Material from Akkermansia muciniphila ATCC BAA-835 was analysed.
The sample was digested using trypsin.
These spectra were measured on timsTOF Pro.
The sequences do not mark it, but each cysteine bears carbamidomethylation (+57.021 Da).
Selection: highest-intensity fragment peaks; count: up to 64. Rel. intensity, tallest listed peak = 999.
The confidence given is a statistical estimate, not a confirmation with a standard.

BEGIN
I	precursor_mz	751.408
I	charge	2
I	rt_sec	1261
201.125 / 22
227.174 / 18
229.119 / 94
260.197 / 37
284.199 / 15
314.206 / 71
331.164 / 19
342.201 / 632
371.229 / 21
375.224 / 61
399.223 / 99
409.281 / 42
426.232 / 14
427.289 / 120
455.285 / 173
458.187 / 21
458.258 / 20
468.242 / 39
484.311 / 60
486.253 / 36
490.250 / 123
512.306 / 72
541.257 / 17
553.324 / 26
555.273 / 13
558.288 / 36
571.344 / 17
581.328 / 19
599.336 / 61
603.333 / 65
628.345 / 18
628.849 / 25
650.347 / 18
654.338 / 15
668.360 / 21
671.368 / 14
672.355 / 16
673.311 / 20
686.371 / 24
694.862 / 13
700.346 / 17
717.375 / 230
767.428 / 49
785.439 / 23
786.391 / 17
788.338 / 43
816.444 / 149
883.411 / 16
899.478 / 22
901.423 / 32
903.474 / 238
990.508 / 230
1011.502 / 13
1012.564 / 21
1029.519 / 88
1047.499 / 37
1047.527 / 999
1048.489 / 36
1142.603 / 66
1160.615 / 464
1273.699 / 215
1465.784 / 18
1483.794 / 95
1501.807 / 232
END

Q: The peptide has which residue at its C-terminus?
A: Lysine, symbol K.

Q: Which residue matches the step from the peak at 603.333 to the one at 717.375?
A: The match is asparagine (N): gap 114.042, residue mass 114.043.

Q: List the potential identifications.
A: LDIIGSSVNIDDLK
ID confidence: very strong

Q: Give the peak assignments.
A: 201.13 a2 | 227.17 II internal | 229.12 b2 | 260.20 y2 | 284.20 IIG internal | 314.21 a3 | 342.20 b3 | 371.23 IIGS internal | 375.22 y3 | 399.22 DIIG internal | 427.29 a4 | 455.29 b4 | 458.19 NIDD internal | 484.31 a5 | 490.25 y4 | 512.31 b5 | 571.34 a6 | 581.33 b6-18 | 599.34 b6 | 603.33 y5 | 628.35 y12-18^2 | 628.85 y12-18^2 13C | 668.36 b7-18 | 686.37 b7 | 694.86 y13^2 | 700.35 y6-17 | 717.38 y6 | 767.43 b8-18 | 785.44 b8 | 816.44 y7 | 899.48 b9 | 903.47 y8 | 990.51 y9 | 1012.56 b10 | 1029.52 y10-18 | 1047.53 y10 | 1142.60 y11-18 | 1160.62 y11 | 1273.70 y12 | 1501.81 precursor

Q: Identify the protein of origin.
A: Prepilin-type N-terminal cleavage/methylation domain-containing protein (Amuc_1525, B2ULF9), residues 287 to 300.

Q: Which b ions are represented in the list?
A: b2, b3, b4, b5, b6, b7, b8, b9 and b10.

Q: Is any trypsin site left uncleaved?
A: None were missed.